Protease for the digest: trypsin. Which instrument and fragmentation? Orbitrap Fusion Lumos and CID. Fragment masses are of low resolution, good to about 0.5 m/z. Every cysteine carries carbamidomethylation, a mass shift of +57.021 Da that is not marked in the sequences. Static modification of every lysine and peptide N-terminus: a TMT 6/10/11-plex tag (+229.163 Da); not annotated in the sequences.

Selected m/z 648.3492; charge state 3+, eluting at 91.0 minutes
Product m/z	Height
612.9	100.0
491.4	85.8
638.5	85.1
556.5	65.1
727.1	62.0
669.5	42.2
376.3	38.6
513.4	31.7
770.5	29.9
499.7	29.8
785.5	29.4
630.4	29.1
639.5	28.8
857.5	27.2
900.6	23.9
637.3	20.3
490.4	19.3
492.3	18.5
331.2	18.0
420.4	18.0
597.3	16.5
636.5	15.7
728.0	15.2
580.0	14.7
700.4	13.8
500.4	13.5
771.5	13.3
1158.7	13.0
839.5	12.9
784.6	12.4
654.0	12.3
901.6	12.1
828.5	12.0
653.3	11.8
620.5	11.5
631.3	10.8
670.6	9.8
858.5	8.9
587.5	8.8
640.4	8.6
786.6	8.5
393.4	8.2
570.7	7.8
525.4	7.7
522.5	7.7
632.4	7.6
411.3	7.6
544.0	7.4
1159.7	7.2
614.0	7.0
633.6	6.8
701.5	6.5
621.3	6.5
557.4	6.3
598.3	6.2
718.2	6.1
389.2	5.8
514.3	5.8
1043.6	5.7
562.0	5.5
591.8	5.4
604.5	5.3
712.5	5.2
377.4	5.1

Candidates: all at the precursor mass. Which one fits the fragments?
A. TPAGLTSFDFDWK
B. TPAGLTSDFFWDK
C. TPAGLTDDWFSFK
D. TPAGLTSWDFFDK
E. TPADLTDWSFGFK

Answer: D

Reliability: very high
Peak identities: 331.2 (b1), 376.3 (y1), 377.4 (y1+i), 393.4 (y4^2), 420.4 (b7-H2O^2), 491.4 (y2), 492.3 (y2+i), 513.4 (b8-H2O^2), 522.5 (b8^2), 544.0 (y6^2), 556.5 (b4), 557.4 (b4+i), 580.0 (b9^2), 587.5 (y7^2), 620.5 (y3-H2O), 638.5 (y3), 639.5 (y3+i), 653.3 (b10^2), 669.5 (b5), 670.6 (b5+i), 727.1 (b11^2), 770.5 (b6), 771.5 (b6+i), 784.6 (b12^2), 785.5 (y4), 786.6 (y4+i), 839.5 (b7-H2O), 857.5 (b7), 858.5 (b7+i), 900.6 (y5), 901.6 (y5+i), 1043.6 (b8), 1158.7 (b9), 1159.7 (b9+i)